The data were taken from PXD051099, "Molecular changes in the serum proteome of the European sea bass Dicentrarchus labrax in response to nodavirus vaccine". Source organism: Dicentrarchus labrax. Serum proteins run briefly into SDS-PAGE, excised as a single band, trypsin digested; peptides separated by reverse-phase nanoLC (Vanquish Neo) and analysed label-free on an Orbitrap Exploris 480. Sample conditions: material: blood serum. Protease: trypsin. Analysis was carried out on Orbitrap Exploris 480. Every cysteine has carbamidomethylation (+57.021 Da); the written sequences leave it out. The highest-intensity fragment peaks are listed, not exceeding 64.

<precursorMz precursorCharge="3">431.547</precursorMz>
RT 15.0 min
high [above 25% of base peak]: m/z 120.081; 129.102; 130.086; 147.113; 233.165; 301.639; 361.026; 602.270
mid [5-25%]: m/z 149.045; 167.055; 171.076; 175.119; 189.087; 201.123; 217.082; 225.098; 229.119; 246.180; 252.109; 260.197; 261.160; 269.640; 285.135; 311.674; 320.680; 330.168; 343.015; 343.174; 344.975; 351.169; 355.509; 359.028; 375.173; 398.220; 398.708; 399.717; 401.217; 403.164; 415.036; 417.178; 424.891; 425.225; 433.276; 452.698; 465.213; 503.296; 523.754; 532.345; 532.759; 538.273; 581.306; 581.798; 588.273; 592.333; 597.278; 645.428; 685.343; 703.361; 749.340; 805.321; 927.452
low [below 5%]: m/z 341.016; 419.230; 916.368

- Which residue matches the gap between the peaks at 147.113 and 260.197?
  The two peaks differ by 113.084; this matches leucine or isoleucine (L/I), residue mass 113.084.

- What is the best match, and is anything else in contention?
  VEHSHDQAEIK
Reliability: almost certain, 99%

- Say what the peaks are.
  - 129.102: y1-H2O
- 130.086: y1-NH3
- 147.113: y1
- 201.123: a2
- 229.119: b2
- 260.197: y2
- 355.509: y9^3
- 417.178: b7^2
- 452.698: b8^2
- 523.754: y9-H2O^2
- 532.759: y9^2
- 588.273: y10-H2O^2
- 597.278: y10^2
- 703.361: y6
- 927.452: y8